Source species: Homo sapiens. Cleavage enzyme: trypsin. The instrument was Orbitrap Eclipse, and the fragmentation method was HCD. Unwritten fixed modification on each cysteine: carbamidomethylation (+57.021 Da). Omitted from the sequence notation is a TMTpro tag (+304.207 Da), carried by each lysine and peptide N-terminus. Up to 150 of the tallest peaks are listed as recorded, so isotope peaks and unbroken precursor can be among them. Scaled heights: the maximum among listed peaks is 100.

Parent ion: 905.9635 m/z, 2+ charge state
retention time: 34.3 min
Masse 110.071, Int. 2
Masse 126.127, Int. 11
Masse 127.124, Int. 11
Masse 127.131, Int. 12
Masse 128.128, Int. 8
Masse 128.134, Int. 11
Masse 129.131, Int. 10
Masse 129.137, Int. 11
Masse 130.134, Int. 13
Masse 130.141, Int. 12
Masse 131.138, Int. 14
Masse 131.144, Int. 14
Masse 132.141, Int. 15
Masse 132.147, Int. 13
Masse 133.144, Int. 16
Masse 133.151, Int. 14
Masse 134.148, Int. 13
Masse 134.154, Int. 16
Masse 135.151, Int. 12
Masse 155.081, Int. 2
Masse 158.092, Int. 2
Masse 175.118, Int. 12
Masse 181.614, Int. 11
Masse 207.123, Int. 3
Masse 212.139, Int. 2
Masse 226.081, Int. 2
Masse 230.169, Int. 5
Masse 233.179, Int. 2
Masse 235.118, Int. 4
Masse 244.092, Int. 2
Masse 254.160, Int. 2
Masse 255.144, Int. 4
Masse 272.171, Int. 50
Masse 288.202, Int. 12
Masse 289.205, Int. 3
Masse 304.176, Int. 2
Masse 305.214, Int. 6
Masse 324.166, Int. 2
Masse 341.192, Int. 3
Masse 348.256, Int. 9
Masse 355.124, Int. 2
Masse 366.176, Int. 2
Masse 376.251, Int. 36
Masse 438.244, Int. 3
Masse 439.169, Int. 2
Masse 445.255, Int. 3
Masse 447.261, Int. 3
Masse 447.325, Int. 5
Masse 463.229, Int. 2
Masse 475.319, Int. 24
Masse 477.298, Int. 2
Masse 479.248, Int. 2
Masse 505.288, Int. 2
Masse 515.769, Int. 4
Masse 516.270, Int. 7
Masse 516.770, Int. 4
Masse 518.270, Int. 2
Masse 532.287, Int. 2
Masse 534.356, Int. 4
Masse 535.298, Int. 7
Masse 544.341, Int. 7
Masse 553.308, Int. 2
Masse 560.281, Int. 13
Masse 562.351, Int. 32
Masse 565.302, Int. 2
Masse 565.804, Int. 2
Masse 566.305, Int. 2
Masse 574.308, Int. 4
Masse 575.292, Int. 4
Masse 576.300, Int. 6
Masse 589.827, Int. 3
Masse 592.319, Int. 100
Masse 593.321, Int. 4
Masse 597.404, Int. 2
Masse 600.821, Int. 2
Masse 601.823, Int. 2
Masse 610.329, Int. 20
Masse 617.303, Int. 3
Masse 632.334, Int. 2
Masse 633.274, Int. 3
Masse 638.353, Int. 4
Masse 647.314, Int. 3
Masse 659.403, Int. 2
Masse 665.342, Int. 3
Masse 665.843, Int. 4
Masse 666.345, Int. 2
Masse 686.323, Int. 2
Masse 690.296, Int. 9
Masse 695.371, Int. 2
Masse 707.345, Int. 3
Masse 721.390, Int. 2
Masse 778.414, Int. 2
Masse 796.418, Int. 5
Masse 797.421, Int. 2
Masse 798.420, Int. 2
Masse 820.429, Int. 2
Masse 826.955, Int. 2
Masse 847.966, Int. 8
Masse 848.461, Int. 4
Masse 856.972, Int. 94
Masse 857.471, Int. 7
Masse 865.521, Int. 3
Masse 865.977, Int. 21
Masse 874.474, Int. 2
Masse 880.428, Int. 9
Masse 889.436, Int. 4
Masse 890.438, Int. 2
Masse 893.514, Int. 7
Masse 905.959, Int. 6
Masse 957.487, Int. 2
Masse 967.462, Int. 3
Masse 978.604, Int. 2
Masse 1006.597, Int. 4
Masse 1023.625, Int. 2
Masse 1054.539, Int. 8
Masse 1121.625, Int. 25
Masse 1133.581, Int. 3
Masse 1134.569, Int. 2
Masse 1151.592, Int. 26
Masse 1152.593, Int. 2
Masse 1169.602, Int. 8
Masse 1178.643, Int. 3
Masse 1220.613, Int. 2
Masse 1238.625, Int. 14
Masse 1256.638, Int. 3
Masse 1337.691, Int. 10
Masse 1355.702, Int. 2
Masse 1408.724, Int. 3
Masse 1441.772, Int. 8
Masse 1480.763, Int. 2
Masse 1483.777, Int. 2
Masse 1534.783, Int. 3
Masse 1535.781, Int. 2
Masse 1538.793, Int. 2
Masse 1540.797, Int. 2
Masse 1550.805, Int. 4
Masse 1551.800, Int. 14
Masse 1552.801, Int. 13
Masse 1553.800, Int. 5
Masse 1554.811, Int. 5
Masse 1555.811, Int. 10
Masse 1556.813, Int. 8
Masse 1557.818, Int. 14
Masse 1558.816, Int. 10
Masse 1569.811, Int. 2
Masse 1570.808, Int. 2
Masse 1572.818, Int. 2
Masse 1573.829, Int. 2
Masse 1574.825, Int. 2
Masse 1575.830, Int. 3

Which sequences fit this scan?
* AVSPPHLDGPPS(ph)PR (99%)

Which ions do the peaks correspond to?
110.071,imm. H
126.127,reporter ion
127.124,reporter ion
127.131,reporter ion
128.128,reporter ion
128.134,reporter ion
129.131,reporter ion
129.137,reporter ion
130.134,reporter ion
130.141,reporter ion
131.138,reporter ion
131.144,reporter ion
132.141,reporter ion
132.147,reporter ion
133.144,reporter ion
133.151,reporter ion
134.148,reporter ion
134.154,reporter ion
135.151,reporter ion
155.081,GP internal
158.092,y1-NH3
175.118,y1
207.123,PH-CO internal
235.118,PH internal
254.160,y2-H2O
255.144,y2-NH3
272.171,y2
305.214,intact tag
341.192,y3-H3PO4
348.256,a1
366.176,HLD internal
376.251,b1
438.244,y4-H3PO4
439.169,y3
445.255,PPHL internal
447.325,a2
463.229,PHLD internal
475.319,b2
479.248,y9-H3PO4^2
534.356,a3
535.298,y5-H3PO4
544.341,b3-H2O
560.281,PPHLD internal
562.351,b3
576.300,y11-H3PO4^2
589.827,b9^2
592.319,y6-H3PO4
593.321,y6-H3PO4 iso1
617.303,PPHLDG internal
633.274,y5
638.353,b10^2
659.403,b4
690.296,y6
707.345,y7-H3PO4
721.390,b12-H3PO4^2
820.429,y8-H3PO4
856.972,precursor-H3PO4^2
857.471,precursor-H3PO4^2 iso1
865.521,a6
893.514,b6
905.959,precursor^2
957.487,y9-H3PO4
978.604,a7
1006.597,b7
1054.539,y10-H3PO4
1121.625,b8
1151.592,y11-H3PO4
1152.593,y11-H3PO4 iso1
1178.643,b9
1238.625,y12-H3PO4
1337.691,y13-H3PO4
1441.772,b12-H3PO4

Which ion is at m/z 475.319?
At m/z 475.319 the ion is b2, which denotes the first 2 residues (AV), charge 1+.

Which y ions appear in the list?
y1, y2, y3, y5 and y6.